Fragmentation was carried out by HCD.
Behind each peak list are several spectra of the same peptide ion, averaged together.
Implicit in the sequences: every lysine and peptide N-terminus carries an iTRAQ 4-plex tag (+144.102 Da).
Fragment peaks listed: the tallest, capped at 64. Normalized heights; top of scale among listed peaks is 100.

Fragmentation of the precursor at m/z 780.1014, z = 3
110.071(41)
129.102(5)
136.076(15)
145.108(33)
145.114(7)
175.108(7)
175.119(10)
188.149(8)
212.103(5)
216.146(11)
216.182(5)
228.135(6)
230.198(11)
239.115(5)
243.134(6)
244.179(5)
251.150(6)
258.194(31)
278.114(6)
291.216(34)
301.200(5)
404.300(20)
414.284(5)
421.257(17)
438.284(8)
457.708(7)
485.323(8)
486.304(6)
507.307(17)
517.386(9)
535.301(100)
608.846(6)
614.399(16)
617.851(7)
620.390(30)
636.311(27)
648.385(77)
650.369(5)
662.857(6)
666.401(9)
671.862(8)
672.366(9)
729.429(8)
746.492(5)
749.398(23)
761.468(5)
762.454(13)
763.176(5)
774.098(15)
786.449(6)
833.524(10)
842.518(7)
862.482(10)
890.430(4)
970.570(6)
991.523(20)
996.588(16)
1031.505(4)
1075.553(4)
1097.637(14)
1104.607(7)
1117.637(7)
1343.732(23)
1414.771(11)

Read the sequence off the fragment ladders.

Precursor at m/z 780.1014 and 3+, hence neutral mass 2337.282 Da.

y series, reading in from the C-terminus, initial value water plus a proton (19.018):
y1 291.216: +272.198 = K(+144.10)
y2 404.300: +113.084 = L/I
y3 517.386: +113.086 = L/I
y5 746.492: +229.106 = a gap (could be Q + T, in either order)
y6 833.524: +87.032 = S
y7 996.588: +163.064 = Y
y8 1097.637: +101.049 = T
Last y ion to whole peptide (MH+): 1240.65 = residues not identified by this step

From a start of one proton (1.007), the b ions read from the N-terminal end:
b1 244.179: +243.172 = V with the terminal +144.10
b? 636.311: +392.132 = residues not identified by this step
b? 749.398: +113.087 = L/I
b? 862.482: +113.084 = L/I
b? 991.523: +129.041 = E
b? 1104.607: +113.084 = L/I

Across the two ladders, b 1104.607 to the complement of y 1097.637: 137.05 = H

That gives V{392.132}LLELHTYS{229.106}LLK; these steps do not settle the rest. I and L are not distinguished.

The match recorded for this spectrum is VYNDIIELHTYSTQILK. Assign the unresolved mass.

392.132 Da is YND, whose residues add up to 392.133.
229.106 Da is TQ, whose residues add up to 229.106.
The peptide's calculated mass is 2337.282 Da.

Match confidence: 99%
Fragment annotation: y1 at 291.216 | y2 at 404.300 | y3 at 517.386 | y5 at 746.492 | y6 at 833.524 | y7 at 996.588 | y8 at 1097.637 | y9^2+ at 617.851 | b1 at 244.179 | b4 at 636.311 | b5 at 749.398 | b6 at 862.482 | b7 at 991.523 | b8 at 1104.607 | b10^2+ at 671.862 | y9-H2O^2+ at 608.846 | y12-H2O^2+ at 786.449 | b10-H2O^2+ at 662.857 | a1 at 216.182 | precursor-H2O^3+ at 774.098 | Imm-H at 110.071 | Imm-Y at 136.076 | tag ion at 145.108 | b10^2+ M+1 at 672.366